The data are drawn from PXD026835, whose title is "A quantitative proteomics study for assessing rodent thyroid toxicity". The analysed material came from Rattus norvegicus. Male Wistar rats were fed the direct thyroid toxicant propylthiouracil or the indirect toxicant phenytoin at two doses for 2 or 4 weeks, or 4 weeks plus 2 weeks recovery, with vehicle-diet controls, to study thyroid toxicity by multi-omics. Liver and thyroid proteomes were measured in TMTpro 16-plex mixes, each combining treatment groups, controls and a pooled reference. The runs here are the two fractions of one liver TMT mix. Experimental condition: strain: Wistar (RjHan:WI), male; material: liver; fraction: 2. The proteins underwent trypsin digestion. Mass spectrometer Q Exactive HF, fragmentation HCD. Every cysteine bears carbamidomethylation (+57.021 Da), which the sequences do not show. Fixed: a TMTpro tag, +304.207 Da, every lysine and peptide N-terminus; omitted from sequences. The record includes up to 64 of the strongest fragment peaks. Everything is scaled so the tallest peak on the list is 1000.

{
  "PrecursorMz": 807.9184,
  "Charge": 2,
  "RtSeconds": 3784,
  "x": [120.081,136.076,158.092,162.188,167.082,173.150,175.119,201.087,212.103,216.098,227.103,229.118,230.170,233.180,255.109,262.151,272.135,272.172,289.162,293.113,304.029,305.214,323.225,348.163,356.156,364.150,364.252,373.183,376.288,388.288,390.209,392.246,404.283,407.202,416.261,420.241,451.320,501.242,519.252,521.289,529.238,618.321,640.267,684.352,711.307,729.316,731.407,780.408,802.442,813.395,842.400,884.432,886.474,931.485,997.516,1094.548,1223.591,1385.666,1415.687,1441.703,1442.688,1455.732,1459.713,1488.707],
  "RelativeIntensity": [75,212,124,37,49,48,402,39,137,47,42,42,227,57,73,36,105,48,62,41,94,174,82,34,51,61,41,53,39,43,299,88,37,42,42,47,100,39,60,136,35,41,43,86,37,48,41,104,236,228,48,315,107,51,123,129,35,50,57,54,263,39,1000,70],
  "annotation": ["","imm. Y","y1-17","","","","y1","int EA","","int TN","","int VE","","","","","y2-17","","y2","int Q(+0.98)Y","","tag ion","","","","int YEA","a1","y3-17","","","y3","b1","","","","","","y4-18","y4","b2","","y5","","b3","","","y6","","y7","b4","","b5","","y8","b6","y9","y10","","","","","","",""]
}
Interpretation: SQ(+0.98)YEALVETNR
Confidence: 0.99
Mods: deamidation on Q2
Molecular formula: C63[13C]7H112N16[15N]2O25
Mass error: +0.1 ppm
Intensity explained: 49%
Cleavages seen: 10 of 10